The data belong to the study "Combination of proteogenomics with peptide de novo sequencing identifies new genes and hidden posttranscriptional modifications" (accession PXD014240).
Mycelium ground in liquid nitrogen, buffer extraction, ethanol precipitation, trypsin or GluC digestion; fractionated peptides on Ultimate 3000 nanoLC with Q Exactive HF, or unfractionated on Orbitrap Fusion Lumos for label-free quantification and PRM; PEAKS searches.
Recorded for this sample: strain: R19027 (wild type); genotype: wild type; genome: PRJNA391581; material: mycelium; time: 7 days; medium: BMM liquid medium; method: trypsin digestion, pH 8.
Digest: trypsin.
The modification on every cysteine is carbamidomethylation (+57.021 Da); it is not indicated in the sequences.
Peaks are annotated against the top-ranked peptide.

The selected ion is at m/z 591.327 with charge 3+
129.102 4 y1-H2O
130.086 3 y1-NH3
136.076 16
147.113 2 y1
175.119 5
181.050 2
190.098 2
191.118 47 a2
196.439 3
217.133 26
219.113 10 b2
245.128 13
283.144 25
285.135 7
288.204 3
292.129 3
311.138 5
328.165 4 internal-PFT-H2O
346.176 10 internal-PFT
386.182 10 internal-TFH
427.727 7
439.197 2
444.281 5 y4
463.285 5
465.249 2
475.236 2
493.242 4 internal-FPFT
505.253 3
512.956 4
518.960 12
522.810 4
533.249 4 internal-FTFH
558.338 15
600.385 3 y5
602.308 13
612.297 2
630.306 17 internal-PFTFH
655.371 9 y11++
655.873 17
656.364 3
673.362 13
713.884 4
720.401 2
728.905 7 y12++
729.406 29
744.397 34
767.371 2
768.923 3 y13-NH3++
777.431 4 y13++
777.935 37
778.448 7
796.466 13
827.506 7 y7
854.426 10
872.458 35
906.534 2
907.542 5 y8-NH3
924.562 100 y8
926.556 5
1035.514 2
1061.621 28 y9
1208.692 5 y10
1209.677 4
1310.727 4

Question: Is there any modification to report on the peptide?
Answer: Negative.

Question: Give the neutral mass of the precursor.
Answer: The expression (m/z − 1.00728) × 3 evaluates to 1770.959 Da.

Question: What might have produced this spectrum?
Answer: AFPFTFHPNIRPLSK
Probability: 0.99
Likely interfering peptide: FYQADGNVLR (2+, m/z 591.80): 175.119 y1, 288.204 y2, 311.138 b2, 439.197 b3, 558.338 y5, 673.362 y6, 744.397 y7, 872.458 y8, 1035.514 y9